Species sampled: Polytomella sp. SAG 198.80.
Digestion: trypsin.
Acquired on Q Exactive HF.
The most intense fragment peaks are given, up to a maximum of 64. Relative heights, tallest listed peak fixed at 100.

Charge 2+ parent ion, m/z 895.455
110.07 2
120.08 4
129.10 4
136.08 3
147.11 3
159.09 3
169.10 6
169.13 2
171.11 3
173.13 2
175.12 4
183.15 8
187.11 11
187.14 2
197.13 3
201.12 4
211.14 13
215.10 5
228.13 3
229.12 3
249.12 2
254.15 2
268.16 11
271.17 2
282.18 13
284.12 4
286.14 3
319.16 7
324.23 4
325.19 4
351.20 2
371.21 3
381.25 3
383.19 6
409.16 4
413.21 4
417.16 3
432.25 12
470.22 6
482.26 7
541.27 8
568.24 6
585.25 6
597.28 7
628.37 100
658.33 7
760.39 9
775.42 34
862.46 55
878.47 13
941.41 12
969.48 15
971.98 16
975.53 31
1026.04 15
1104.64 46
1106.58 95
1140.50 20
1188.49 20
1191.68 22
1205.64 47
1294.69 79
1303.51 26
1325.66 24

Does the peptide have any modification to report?
Modifications to report: none.

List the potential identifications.
  DVSDPAVMISFPVIGDK | 0.99

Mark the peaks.
mz,ion
120.08,immonium F
129.10,y1-H2O
147.11,y1
169.10,internal-PA
169.13,internal-PV-CO
171.11,internal-AV
173.13,internal-IS-CO
187.11,a2
197.13,internal-PV
201.12,internal-IS
215.10,b2
268.16,internal-PAV
284.12,b3-H2O
286.14,internal-IGD
319.16,y3
383.19,internal-DPAV
417.16,b4
432.25,y4
482.26,internal-PVIGD
585.25,b6
628.37,y6
775.42,y7
862.46,y8
975.53,y9
1106.58,y10
1205.64,y11

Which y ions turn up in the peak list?
y1, y3, y4, y6, y7, y8, y9, y10 and y11.